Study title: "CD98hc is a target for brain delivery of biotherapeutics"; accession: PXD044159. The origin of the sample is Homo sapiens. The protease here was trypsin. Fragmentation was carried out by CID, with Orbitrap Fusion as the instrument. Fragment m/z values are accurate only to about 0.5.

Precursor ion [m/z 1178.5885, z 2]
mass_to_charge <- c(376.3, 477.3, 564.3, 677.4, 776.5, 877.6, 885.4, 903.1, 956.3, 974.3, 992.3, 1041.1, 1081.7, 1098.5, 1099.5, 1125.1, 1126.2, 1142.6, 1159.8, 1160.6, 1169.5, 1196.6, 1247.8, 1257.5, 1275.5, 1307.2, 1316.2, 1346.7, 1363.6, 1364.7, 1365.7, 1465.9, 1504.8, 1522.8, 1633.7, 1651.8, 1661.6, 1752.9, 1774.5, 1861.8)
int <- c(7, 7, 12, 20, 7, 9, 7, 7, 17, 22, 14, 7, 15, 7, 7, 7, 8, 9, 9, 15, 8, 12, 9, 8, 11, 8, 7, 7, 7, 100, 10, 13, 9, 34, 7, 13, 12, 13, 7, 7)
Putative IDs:
#1 AASADSTTEGTPADGFTVLSTK[TMT6plex], 0.99
Explained intensity: 79% | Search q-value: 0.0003 | Protein match: Core histone macro-H2A.1 (MACROH2A1, O75367) | Position in protein: 168-189 | Precursor neutral mass: 2355.162 Da | Stretches of unproven order: A1-T7, P12-A13, G15-F16
Marked peaks:
- y1, 376.3
- y2, 477.3
- y3, 564.3
- y4, 677.4
- y5, 776.5
- y6, 877.6
- b11-H2O, 974.3
- b11, 992.3
- y8, 1081.7
- y20-H2O^2, 1098.5
- b13-H2O, 1142.6
- b13, 1160.6
- parent-H2O^2, 1169.5
- y9, 1196.6
- b14-H2O, 1257.5
- b14, 1275.5
- y11-H2O, 1346.7
- y11, 1364.7
- y11+i, 1365.7
- y12, 1465.9
- y13-H2O, 1504.8
- y13, 1522.8
- y14-H2O, 1633.7
- y14, 1651.8
- b18-H2O, 1661.6
- y15, 1752.9
- b20-H2O, 1861.8